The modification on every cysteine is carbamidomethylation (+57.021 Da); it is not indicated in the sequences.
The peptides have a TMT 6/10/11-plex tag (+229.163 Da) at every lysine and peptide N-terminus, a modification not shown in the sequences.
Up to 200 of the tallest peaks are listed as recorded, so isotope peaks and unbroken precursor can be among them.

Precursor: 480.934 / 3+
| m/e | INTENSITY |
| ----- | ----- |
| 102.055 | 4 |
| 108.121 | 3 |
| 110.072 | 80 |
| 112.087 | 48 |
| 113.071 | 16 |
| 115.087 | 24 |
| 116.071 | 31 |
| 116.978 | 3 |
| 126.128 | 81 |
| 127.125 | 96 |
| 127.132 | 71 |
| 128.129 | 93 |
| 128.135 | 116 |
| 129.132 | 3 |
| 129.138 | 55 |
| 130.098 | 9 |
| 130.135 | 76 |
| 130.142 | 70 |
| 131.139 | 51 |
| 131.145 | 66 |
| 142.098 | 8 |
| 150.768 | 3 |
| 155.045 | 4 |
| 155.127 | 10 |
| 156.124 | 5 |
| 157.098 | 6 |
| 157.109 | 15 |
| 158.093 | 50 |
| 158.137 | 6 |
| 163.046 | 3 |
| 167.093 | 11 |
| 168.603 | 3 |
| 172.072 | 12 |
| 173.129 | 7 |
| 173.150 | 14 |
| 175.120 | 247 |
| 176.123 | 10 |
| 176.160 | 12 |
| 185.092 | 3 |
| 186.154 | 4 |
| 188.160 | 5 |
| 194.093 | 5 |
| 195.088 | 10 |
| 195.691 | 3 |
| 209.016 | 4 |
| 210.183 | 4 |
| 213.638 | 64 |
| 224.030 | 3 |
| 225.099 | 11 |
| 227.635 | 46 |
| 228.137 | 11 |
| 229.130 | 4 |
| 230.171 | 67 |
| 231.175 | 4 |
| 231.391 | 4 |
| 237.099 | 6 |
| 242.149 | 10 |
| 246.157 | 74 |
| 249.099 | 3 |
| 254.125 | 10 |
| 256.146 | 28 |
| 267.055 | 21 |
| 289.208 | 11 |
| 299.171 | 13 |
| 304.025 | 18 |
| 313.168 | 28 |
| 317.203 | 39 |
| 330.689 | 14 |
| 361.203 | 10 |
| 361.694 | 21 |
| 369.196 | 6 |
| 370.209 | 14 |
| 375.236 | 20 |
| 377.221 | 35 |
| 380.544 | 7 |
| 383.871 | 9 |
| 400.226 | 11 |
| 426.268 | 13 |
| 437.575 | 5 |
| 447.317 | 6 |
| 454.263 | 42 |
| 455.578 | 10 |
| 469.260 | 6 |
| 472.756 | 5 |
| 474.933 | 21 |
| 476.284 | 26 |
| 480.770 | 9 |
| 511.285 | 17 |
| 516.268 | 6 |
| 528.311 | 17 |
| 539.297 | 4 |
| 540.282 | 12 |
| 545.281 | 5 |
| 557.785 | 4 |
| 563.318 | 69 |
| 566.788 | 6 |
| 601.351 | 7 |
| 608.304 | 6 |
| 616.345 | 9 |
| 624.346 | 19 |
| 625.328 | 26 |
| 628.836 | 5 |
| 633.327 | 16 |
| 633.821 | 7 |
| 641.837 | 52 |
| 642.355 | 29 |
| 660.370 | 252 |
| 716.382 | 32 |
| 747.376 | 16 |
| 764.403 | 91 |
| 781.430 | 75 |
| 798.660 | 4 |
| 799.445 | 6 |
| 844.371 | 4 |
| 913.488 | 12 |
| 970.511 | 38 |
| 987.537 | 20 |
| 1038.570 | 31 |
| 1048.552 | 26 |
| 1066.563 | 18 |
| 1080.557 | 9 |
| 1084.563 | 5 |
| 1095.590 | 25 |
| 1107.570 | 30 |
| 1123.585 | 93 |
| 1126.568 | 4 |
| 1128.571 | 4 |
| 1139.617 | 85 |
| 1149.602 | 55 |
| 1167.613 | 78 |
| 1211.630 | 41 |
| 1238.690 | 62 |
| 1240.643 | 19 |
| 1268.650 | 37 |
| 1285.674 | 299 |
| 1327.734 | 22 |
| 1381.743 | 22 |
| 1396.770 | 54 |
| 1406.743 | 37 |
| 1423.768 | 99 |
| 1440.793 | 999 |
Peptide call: SHGNRPSTTVR
How sure: 99%
Modifications: only the fixed ones | Molecular formula: C56[13C]4H102N21[15N]O19 | Theoretical neutral mass: 1439.7796 Da | Share of listed intensity explained: 68% | Protein: Katanin p60 ATPase-containing subunit A1 (KATNA1, O75449) | Location: 125-135 | Protein's organism: Homo sapiens | Observed mass: 1439.780 Da | Residues the ladder does not order: none
Peak identities: 1440.793 = parent; 660.370 = y6; 175.120 = y1; 128.135 = reporter; 127.125 = reporter; 128.129 = reporter; 764.403 = b5-17; 1139.617 = a9; 126.128 = reporter; 110.072 = imm. H; 1167.613 = b9; 130.135 = reporter; 781.430 = b5; 127.132 = reporter; 130.142 = reporter; 563.318 = y5; 230.171 = cleaved tag; 131.145 = reporter; 129.138 = reporter; 1149.602 = b9-18; 131.139 = reporter; 158.093 = y1-17; 112.087 = imm. R-17; 227.635 = b2(2+); 454.263 = b2; 317.203 = b1; 970.511 = y9-17; 1038.570 = a8; 1107.570 = y10-17; 642.355 = y6-18; 256.146 = b3(2+); 313.168 = b4(2+); 625.328 = b4; 1048.552 = b8-18; 476.284 = y4; 474.933 = parent-18(3+); 375.236 = y3; 987.537 = y9; 1066.563 = b8; 511.285 = b3; 157.109 = y1-18; 330.689 = y6(2+); 426.268 = a2; 913.488 = y8-17; 289.208 = a1; 228.137 = b2(2+)+i; 400.226 = y7-17(2+); 176.123 = y1+i; 608.304 = b4-17; 799.445 = y7-17; 231.175 = cleaved tag+i; 129.132 = reporter

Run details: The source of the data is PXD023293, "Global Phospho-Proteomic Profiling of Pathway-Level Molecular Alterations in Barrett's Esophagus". The analysed material came from Homo sapiens. Conditions of this sample: material: esophageal biopsy; multiplexed: Barrett's esophagus, paired adjacent normal and non-Barrett's control biopsies. The protease used was trypsin. Acquisition instrument: Q Exactive HF-X. Note that fragments of known charge are reported as if singly charged.